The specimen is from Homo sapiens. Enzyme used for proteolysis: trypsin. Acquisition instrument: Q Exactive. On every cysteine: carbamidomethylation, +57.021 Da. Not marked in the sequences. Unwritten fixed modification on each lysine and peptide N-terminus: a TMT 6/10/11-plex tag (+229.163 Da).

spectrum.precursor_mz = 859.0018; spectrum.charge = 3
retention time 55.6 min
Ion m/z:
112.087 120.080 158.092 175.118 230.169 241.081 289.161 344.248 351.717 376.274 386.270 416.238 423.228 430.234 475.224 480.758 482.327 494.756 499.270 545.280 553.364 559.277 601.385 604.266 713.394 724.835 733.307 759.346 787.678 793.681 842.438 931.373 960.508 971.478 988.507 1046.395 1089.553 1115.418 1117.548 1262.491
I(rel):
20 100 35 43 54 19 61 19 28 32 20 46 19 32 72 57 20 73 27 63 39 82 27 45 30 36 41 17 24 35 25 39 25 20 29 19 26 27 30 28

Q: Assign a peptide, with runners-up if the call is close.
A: RIACEEEFS[Phospho]DS[Phospho]EEEGEGGR
P(correct): 99%

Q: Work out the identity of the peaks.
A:
y1	175.118
y3	289.161
y5	475.224
y6	604.266
y7	733.307
b1	386.270
b5^2+	430.234
b6	988.507
b6^2+	494.756
b7	1117.548
b7^2+	559.277
y1-NH3	158.092
y9-H3PO4	931.373
y10-H3PO4	1046.395
b2-NH3	482.327
b3-NH3	553.364
b4-NH3	713.394
b5-NH3	842.438
b6-NH3	971.478
b10-H3PO4^2+	724.835
a6	960.508
a7	1089.553
imm R-NH3	112.087
imm F	120.080
cleaved tag	230.169

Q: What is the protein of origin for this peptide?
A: Histone deacetylase 1 (HDAC1, Q13547), residues 413 to 431.

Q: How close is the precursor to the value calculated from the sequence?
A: Using the theoretical m/z of 859.0013, one obtains an error of +0.5 ppm.